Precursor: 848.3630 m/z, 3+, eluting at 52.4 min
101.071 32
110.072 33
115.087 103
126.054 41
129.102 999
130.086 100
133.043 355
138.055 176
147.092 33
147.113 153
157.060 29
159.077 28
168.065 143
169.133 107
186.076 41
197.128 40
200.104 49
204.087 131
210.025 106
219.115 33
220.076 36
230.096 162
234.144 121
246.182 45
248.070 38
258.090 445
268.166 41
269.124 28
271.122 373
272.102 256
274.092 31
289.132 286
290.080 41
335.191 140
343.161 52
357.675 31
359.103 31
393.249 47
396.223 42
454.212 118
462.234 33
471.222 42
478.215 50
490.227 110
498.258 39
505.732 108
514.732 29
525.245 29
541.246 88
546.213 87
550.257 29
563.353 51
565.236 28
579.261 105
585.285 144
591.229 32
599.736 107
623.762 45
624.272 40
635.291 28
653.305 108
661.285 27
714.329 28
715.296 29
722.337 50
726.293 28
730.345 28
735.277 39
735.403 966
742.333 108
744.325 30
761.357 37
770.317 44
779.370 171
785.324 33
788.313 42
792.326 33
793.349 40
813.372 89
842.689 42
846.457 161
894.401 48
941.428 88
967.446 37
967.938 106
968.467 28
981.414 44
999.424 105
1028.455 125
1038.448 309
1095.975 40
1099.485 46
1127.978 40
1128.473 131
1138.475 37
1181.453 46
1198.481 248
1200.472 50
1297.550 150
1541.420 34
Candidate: C[+57.0215]KPC[+57.0215]PVAQSAM[+15.9949]VC[+57.0215]GSDGHSYTSK
Estimated probability: 0.99
Molecular formula: C102H163N31O37S4
Calculated monoisotopic mass: 2542.0709 Da
Error: -1.5 ppm
Cleavages seen: 19 of 22
Measured neutral mass: 2542.067 Da
Annotation: Q immonium = 101.071 | H immonium = 110.072 | y1-18 = 129.102 | y1-17 = 130.086 | a1 = 133.043 | y1 = 147.113 | int SA = 159.077 | int PV-28 = 169.133 | int PV = 197.128 | int AQ = 200.104 | int PC[+57.0215]-28 = 230.096 | y2 = 234.144 | int PC[+57.0215] = 258.090 | int PVA = 268.166 | b2-18 = 271.122 | b2-17 = 272.102 | b2 = 289.132 | y3 = 335.191 | int PVAQ = 396.223 | int PC[+57.0215]PV = 454.212 | b8^2+ = 471.222 | y4 = 498.258 | b9-18^2+ = 505.732 | b9^2+ = 514.732 | int PC[+57.0215]PVA = 525.245 | b10-18^2+ = 541.246 | b4 = 546.213 | b10^2+ = 550.257 | y5 = 585.285 | y11-17^2+ = 591.229 | y11^2+ = 599.736 | b11^2+ = 623.762 | int PC[+57.0215]PVAQ = 653.305 | y6 = 722.337 | b6 = 742.333 | b13-18^2+ = 744.325 | y7-18 = 761.357 | y7 = 779.370 | b7 = 813.372 | precursor-17^3+ = 842.689 | y8 = 894.401 | b8 = 941.428 | y9 = 981.414 | y19^2+ = 999.424 | b9 = 1028.455 | y10 = 1038.448 | y21-64^2+ = 1095.975 | b10 = 1099.485 | y21^2+ = 1127.978 | y11-17 = 1181.453 | y11 = 1198.481 | y12 = 1297.550

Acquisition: Species: Homo sapiens. Digest: trypsin. These are HCD spectra.